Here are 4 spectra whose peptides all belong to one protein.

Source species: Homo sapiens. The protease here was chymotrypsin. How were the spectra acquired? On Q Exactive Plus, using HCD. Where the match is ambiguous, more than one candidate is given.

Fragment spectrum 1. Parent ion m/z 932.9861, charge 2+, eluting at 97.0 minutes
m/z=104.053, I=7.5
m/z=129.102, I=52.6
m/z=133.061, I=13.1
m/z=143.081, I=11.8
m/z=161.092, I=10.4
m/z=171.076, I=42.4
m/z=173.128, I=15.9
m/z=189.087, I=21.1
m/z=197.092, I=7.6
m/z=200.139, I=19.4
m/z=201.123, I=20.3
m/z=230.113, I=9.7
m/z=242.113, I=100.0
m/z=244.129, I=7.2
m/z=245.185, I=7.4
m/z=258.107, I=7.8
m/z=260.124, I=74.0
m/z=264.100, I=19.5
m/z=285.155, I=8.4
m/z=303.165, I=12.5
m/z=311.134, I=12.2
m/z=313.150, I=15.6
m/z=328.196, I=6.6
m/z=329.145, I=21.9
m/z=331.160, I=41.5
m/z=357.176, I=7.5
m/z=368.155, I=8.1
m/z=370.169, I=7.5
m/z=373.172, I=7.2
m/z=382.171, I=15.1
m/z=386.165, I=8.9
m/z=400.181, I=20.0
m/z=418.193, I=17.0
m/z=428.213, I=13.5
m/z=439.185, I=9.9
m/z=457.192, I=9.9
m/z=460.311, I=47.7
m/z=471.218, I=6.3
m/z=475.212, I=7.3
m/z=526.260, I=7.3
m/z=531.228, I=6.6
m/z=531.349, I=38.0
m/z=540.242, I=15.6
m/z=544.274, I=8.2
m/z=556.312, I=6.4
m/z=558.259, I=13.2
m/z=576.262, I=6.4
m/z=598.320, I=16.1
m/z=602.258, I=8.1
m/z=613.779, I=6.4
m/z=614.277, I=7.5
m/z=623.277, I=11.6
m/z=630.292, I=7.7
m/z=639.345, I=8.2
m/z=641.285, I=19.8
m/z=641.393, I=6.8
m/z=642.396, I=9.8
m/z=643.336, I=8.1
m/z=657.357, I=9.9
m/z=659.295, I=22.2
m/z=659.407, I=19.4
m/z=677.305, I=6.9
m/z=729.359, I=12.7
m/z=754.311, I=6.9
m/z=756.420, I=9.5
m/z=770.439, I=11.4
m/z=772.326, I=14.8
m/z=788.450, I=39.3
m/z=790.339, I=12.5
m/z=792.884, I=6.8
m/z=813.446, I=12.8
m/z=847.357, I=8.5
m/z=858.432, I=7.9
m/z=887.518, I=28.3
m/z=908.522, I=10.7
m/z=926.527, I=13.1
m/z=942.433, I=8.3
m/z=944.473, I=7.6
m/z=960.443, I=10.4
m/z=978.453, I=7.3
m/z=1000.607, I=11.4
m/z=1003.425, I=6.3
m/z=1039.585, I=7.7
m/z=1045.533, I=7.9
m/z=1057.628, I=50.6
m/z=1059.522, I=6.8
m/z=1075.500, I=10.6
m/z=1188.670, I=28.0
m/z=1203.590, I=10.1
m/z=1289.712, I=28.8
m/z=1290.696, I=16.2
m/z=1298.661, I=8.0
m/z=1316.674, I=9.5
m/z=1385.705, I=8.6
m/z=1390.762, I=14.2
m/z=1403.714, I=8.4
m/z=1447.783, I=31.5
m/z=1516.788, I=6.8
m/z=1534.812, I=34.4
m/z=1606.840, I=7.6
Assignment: STAASGTTMGLVEQAKSLL
How sure: 0.99
Fragment assignments:
242.113 b3-H2O+
260.124 b3+
1057.628 y10+
460.311 y4+
171.076 b2-H2O+
331.160 b4+
788.450 y7+
531.349 y5+
1534.812 y15+
1447.783 y14+
1289.712 y12+
887.518 y8+
1188.670 y11+
659.295 b8-H2O+
329.145 EQA internal
189.087 b2+
201.123 SL internal
400.181 b5-H2O+
200.139 AK internal
659.407 y6+
418.193 b5+
173.128 SL-CO internal
313.150 b4-H2O+
1390.762 y13+
428.213 VEQA internal
790.339 b9-H2O+
303.165 a4+
311.134 EQA-H2O internal
143.081 AA internal
1000.607 y9+
770.439 y7-H2O+
960.443 b11-H2O+
161.092 a2+
230.113 AAS internal
847.357 b10-H2O+
858.432 b18-H2O++
258.107 EQ internal
357.176 VEQ internal
104.053 imm M
245.185 y2+
978.453 b11+
475.212 b6+
244.129 TAA internal
677.305 b8+
1516.788 y15-H2O+
641.393 y6-H2O+
328.196 QAK internal
576.262 b7+

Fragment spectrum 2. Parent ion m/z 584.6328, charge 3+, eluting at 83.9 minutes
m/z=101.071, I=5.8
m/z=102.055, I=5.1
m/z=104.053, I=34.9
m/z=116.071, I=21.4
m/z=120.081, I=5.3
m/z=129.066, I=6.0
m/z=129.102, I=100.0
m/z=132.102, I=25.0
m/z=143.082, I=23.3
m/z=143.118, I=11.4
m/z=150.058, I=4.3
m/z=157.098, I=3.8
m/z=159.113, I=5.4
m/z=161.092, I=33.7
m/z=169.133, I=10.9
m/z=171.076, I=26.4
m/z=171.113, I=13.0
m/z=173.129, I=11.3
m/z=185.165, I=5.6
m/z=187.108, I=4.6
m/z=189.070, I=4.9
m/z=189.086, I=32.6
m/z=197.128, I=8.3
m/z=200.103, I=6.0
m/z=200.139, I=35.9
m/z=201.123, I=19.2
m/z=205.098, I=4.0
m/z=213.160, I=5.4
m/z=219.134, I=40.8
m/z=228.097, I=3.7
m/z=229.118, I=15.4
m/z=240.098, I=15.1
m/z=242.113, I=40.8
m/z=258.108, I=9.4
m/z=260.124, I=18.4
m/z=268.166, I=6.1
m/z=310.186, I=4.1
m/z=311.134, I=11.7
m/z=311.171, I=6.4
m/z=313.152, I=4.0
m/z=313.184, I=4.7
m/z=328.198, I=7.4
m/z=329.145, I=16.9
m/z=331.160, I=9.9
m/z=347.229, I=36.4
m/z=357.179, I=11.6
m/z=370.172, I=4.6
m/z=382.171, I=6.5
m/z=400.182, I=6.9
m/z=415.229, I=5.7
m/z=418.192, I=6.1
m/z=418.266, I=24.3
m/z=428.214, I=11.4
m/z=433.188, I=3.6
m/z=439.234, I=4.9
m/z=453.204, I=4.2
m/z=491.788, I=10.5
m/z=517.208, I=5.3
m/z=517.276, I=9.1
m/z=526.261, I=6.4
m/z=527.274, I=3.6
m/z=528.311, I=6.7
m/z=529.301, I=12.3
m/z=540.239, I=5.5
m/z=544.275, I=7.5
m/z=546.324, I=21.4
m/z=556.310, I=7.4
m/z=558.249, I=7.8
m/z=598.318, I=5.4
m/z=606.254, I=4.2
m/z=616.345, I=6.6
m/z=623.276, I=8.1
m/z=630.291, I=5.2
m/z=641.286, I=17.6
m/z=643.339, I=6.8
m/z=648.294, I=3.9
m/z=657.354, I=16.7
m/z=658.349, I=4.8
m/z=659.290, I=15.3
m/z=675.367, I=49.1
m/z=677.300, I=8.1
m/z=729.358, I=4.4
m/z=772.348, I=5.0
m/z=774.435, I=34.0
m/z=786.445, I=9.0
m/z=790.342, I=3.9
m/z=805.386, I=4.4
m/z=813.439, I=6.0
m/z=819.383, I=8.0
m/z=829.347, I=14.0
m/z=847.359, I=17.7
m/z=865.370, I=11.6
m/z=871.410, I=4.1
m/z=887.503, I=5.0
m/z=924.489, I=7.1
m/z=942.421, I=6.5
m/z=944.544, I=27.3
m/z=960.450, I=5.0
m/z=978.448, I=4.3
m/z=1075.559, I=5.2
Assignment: STAASGTTMGLVEQAKSL
How sure: 0.99
Fragment assignments:
675.367 y6+
242.113 b3-H2O+
219.134 y2+
347.229 y3+
200.139 AK internal
104.053 imm M
774.435 y7+
161.092 a2+
189.086 b2+
944.544 y9+
171.076 b2-H2O+
132.102 y1+
418.266 y4+
143.082 AA internal
546.324 y5+
201.123 y2-H2O+
260.124 b3+
847.359 b10-H2O+
329.145 EQA internal
657.354 y6-H2O+
229.118 VE internal
240.098 EQ-H2O internal
171.113 GL internal
529.301 y5-NH3+
311.134 EQA-H2O internal
865.370 b10+
357.179 VEQ internal
143.118 GL-CO internal
428.214 VEQA internal
331.160 b4+
258.108 EQ internal
558.249 b7-H2O+
328.198 QAK internal
400.182 b5-H2O+
528.311 y5-H2O+
418.192 b5+
200.103 QA internal
101.071 imm Q
415.229 QAKS internal
185.165 LV-CO internal
213.160 LV internal
102.055 imm E
960.450 b11-H2O+
189.070 MG internal
978.448 b11+
313.152 b4-H2O+
790.342 b9-H2O+

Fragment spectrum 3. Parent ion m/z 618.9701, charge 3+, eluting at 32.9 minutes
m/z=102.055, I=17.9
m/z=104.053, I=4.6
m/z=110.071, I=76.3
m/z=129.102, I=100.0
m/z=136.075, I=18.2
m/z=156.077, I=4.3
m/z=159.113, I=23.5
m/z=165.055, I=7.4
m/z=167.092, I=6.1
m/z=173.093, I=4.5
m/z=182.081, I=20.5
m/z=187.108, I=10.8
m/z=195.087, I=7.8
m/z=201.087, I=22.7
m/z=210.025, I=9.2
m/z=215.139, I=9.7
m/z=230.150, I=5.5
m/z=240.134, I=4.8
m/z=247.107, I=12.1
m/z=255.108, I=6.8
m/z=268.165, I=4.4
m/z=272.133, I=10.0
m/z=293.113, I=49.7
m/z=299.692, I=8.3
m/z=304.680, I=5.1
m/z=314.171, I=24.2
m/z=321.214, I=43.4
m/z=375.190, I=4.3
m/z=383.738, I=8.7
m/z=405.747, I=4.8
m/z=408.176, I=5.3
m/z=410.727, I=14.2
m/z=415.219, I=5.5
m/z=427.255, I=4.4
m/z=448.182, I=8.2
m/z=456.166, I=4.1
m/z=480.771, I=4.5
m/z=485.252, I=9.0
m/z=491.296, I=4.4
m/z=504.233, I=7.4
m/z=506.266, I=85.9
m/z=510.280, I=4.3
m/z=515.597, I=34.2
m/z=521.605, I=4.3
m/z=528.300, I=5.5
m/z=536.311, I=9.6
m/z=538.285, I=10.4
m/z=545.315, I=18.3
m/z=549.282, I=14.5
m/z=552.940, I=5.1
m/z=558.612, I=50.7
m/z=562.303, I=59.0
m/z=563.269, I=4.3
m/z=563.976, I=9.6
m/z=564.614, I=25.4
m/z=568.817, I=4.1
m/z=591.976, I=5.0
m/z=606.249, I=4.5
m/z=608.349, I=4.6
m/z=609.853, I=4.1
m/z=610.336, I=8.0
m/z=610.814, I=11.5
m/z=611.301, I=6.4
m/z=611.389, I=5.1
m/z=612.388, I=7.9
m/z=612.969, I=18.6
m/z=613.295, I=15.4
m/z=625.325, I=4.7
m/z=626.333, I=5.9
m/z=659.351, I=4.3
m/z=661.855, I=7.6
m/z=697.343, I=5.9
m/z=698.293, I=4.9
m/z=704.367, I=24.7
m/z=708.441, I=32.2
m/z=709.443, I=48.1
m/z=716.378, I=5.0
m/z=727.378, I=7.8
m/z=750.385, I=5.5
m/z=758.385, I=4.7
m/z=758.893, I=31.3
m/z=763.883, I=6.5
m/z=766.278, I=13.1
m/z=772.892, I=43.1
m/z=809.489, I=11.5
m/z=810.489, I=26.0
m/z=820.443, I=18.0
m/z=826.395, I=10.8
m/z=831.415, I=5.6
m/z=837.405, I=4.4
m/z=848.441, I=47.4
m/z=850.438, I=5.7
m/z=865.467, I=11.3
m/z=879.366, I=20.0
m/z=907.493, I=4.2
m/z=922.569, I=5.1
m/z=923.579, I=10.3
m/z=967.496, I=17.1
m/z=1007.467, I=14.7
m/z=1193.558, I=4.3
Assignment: SVVRRC(+47.98)VKLC(+57.02)TGHEY
How sure: 0.85
Fragment assignments:
110.071 imm H
293.113 y2-H2O+
848.441 b7+
772.892 b13++
704.367 b12++
159.113 a2+
182.081 y1+
879.366 y7+
612.969 parent-H2O+++
545.315 b9++
136.075 imm Y
820.443 a7+
102.055 imm E
613.295 parent-NH3+++
1007.467 y8+
766.278 y6+
187.108 b2+
826.395 y13-NH3++
536.311 b9-H2O++
299.692 b5++
448.182 y3+
504.233 y8++
763.883 b13-H2O++
831.415 b7-NH3+
625.325 b10++
606.249 y5+
268.165 b3-H2O+
837.405 b14++
375.190 b6++
563.269 VRRC(+47.98) internal
456.166 C(+57.02)TGH internal

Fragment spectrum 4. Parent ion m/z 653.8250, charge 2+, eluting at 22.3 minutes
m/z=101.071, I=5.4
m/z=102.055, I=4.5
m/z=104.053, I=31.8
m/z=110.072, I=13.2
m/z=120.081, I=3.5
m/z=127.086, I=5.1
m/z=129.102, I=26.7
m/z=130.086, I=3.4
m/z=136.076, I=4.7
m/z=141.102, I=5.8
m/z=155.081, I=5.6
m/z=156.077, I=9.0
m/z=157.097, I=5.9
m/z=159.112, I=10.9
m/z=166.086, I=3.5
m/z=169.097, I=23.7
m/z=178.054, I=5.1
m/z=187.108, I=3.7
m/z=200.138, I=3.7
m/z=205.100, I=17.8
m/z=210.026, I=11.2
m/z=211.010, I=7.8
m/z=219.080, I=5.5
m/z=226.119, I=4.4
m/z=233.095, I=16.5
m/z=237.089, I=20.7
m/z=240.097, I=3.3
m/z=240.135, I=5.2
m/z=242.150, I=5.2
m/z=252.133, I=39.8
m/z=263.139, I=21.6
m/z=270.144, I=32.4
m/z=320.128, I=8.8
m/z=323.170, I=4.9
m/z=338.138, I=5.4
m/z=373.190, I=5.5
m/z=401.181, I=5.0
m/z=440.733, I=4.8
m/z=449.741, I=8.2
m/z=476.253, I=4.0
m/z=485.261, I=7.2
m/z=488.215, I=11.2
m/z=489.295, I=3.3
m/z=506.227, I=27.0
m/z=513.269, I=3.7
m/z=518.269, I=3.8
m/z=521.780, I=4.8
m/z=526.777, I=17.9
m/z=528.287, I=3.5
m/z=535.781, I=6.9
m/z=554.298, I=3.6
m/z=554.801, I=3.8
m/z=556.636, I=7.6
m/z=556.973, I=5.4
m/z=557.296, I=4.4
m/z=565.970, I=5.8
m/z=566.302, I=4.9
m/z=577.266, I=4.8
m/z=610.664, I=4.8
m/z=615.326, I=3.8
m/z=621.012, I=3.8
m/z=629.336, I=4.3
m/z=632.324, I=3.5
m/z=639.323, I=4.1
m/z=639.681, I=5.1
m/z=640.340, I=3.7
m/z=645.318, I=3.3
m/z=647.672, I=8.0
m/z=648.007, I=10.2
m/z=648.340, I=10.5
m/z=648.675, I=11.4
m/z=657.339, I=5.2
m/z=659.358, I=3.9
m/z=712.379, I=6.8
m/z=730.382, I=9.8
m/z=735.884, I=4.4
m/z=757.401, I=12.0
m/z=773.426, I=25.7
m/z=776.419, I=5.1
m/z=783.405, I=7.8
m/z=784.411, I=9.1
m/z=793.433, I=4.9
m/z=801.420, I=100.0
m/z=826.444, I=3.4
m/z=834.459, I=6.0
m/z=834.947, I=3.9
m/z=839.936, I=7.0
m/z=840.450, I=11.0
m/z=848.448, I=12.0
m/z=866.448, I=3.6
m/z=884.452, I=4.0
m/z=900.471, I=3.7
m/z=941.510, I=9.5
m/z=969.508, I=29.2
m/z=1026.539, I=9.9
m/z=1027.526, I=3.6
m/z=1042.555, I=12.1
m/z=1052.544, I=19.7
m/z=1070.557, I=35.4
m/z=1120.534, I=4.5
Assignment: SVGRQTTAPATMS
How sure: 0.99
Fragment assignments:
801.420 b8+
252.133 TAP-H2O internal
1070.557 b11+
270.144 TAP internal
104.053 imm M
969.508 b10+
506.227 y5+
129.102 VG-CO internal
773.426 a8+
169.097 b2-H2O+
237.089 y2+
1052.544 b11-H2O+
526.777 b11-H2O++
205.100 TM-CO internal
233.095 TM internal
488.215 y5-H2O+
159.112 a2+
730.382 b7+
941.510 a10+
320.128 y3-H2O+
449.741 b9++
783.405 b8-H2O+
485.261 b10++
535.781 b11++
712.379 b7-H2O+
157.097 VG internal
219.080 y2-H2O+
338.138 y3+
101.071 imm Q
240.135 APA internal
401.181 PATM internal
440.733 b9-H2O++
577.266 y6+
1120.534 y11+
226.119 b3-H2O+
629.336 b6+
476.253 b10-H2O++
187.108 b2+
528.287 b5+
645.318 parent-NH3++

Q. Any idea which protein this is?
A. Calcium/calmodulin-dependent protein kinase type II subunit beta (CAMK2B, Q13554).

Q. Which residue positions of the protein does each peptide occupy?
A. SVVRRCVKLCTGHEY (26-40), SVGRQTTAPATMS (315-327), STAASGTTMGLVEQAKSL (327-344), STAASGTTMGLVEQAKSLL (327-345).

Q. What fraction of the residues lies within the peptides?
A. 7% of the sequence (46 out of 666 residues).